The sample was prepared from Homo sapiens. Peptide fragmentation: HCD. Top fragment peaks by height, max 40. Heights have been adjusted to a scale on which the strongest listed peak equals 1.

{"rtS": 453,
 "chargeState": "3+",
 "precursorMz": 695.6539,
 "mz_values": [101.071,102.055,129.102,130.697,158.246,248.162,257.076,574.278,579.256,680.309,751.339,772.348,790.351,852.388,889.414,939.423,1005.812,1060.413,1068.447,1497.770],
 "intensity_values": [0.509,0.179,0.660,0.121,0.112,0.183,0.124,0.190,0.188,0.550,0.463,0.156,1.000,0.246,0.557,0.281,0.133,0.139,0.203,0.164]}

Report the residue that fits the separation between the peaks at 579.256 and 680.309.
Difference 101.053, in line with threonine (T) (residue mass 101.048).

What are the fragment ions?
  248.162 y2+
  579.256 y5+
  680.309 y6+
  751.339 y7+
  852.388 y8+
  939.423 y9+
  1068.447 y10+
  574.278 b5+
  790.351 b7+
  889.414 b8+
  129.102 y1-H2O+
  772.348 b7-H2O+
  101.071 imm(Q)
  102.055 imm(E)

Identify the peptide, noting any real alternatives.
KTQTDSEVQESTATSDETK [confident, 99%]